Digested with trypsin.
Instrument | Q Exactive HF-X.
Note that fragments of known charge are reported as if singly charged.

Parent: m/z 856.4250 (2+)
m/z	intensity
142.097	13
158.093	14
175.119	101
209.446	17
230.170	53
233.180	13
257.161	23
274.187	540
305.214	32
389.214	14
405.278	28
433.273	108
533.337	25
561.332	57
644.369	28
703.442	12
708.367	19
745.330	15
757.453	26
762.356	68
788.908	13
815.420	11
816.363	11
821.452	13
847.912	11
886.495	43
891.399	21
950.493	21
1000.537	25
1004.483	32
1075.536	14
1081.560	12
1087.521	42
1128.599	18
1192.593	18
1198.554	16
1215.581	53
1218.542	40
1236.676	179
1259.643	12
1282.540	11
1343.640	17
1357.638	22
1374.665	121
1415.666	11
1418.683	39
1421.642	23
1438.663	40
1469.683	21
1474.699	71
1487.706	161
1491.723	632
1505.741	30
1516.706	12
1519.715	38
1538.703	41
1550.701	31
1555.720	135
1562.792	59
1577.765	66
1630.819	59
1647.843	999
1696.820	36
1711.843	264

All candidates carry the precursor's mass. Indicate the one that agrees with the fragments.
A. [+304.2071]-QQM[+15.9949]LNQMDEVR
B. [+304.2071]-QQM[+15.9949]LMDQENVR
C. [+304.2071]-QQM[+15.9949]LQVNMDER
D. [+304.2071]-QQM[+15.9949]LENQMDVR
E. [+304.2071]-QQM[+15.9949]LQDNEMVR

The answer is D. Tally of matched b and y ions: 9 for A, 9 for B, 7 for C, 13 for D and 9 for E.

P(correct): 0.99
Peak identities:
  175.119 y1
  274.187 y2
  389.214 y3
  762.356 y6
  891.399 y7
  1004.483 y8
  433.273 b1
  561.332 b2
  708.367 b3
  821.452 b4
  950.493 b5
  1192.593 b7
  1438.663 b9
  158.093 y1-NH3
  257.161 y2-NH3
  745.330 y6-NH3
  1087.521 y9-CH4SO
  1215.581 y10-CH4SO
  644.369 b3-CH4SO
  757.453 b4-CH4SO
  886.495 b5-CH4SO
  1000.537 b6-CH4SO
  1128.599 b7-CH4SO
  1259.643 b8-CH4SO
  1374.665 b9-CH4SO
  1421.642 b9-NH3
  1519.715 b10-H2O
  405.278 a1
  533.337 a2
  847.912 p-NH3^2+
  1711.843 p
  305.214 intact tag